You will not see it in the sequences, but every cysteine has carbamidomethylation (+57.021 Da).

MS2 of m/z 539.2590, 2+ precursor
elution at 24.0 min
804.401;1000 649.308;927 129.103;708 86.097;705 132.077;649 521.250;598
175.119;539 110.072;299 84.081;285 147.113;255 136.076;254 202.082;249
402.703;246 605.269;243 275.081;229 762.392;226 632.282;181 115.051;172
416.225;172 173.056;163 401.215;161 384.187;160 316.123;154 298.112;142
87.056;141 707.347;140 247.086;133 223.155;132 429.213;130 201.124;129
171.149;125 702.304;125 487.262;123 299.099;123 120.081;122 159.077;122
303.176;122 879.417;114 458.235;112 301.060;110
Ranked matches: {"GGSNIQSMQR": 0.99}
PTMs: none; Theoretical neutral mass: 1076.5033 Da; Share of listed intensity explained: 43%; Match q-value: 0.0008; Source protein: K Homology domain-containing protein (Esi_0159_0027, D7FLD4); Organism: Ectocarpus siliculosus; Observed mass: 1076.503 Da
Assignments: Imm-L/I = 86.097; a2 = 87.056; b2 = 115.051; y1 = 175.119; b3 = 202.082; b4-H2O = 298.112; b4-NH3 = 299.099; y2 = 303.176; b4 = 316.123; a5 = 401.215; b5 = 429.213; y4 = 521.250; y5-NH3 = 632.282; y5 = 649.308; y6 = 762.392

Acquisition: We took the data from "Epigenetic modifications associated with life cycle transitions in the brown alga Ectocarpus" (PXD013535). Sample: Ectocarpus siliculosus. Conditions of this sample: strain: Ec32; material: histones from isolated nuclei; extract: acid-extracted histones, SDS-PAGE gel band, protease digest. The protease used was trypsin. Fragmentation by HCD; spectra measured on Q Exactive HF-X.